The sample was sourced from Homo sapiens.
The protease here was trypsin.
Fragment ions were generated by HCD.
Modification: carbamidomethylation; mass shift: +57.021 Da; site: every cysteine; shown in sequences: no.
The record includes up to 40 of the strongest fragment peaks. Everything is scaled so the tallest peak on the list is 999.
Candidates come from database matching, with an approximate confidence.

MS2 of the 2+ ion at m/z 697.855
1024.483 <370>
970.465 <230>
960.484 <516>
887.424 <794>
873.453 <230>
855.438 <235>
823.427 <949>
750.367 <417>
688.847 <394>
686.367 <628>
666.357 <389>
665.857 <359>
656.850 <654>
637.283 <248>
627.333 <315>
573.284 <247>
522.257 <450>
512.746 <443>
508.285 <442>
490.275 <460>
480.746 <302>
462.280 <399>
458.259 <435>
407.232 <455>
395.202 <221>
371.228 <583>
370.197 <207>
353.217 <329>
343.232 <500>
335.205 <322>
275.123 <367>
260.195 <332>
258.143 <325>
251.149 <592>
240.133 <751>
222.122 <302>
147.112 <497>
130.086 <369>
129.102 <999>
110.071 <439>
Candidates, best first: {"EKIHHLDDM(+15.99)LK": "99%"}
Calculated monoisotopic mass: 1393.7024 Da
Explained intensity: 88%
Backbone bonds with an ion: 9 of 10
Protein's organism: Homo sapiens
Neutral mass: 1393.695 Da
What each peak is: 147.112 y1+ +K, 260.195 y2+ +L, 407.232 y3+ +M(+15.99), 522.257 y4+ +D, 637.283 y5+ +D, 750.367 y6+ +L, 887.424 y7+ +H, 1024.483 y8+ +H, 512.746 y8++, 258.143 b2+ +EK, 371.228 b3+ +I, 508.285 b4+ +H, 873.453 b7+ +HLD, 129.102 y1-H2O+, 130.086 y1-NH3+, 458.259 y4-CH4SO+, 573.284 y5-CH4SO+, 686.367 y6-CH4SO+, 823.427 y7-CH4SO+, 960.484 y8-CH4SO+, 480.746 y8-CH4SO++, 240.133 b2-H2O+, 353.217 b3-H2O+, 490.275 b4-H2O+, 627.333 b5-H2O+, 855.438 b7-H2O+, 970.465 b8-H2O+, 343.232 a3+, 665.857 p-CH4SO++, 688.847 p-H2O++, 251.149 internal-IH, 275.123 internal-HH, 110.071 Imm-H, 666.357 p-CH4SO++ isotope